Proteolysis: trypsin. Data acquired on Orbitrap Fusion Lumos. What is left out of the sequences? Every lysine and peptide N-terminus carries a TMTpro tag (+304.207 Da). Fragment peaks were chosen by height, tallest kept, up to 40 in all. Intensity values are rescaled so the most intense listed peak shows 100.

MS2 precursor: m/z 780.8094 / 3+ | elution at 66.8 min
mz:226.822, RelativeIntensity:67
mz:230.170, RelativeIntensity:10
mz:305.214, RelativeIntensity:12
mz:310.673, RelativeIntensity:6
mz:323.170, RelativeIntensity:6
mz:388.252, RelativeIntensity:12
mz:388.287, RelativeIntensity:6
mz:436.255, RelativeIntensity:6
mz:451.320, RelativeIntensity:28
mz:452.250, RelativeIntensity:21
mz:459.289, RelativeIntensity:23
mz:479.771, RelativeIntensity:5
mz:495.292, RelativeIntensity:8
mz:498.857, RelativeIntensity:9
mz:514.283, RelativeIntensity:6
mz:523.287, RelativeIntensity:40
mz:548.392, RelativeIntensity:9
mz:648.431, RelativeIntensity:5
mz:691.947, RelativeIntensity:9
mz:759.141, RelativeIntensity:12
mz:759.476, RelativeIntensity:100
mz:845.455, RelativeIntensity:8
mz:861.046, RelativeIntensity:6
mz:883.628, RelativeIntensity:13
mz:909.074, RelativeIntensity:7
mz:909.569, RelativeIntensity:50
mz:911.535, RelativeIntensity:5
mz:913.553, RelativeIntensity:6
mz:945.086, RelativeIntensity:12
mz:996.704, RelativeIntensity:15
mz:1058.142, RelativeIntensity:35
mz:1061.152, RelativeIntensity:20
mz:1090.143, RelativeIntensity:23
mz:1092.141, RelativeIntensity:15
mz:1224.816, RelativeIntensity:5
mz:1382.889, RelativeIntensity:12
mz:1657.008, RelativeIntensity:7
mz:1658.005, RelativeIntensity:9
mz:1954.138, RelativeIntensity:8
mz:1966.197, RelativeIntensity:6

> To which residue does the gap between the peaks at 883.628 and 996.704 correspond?
The spacing of 113.076 matches leucine or isoleucine (L/I), whose residue mass is 113.084.

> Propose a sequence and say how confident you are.
M[Oxidation]APPQISAEVLKK - 99%

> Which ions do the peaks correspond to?
759.48 -> precursor-CH4SO^3, 909.57 -> y11^2, 523.29 -> b2, 451.32 -> y1, 459.29 -> b2-CH4SO, 452.25 -> b1, 996.70 -> y3, 883.63 -> y2, 945.09 -> y12^2, 1382.89 -> y7, 305.21 -> whole tag, 691.95 -> y7^2, 498.86 -> y3^2, 548.39 -> y4^2, 495.29 -> a2, 845.46 -> b5, 861.05 -> y10^2, 436.26 -> internal-PPQI, 323.17 -> internal-PPQ, 1224.82 -> y5, 648.43 -> y6^2

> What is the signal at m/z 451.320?
The m/z 451.320 peak is y1, meaning the last residue (K), charge 1+.

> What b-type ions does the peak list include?
b1, b2 and b5.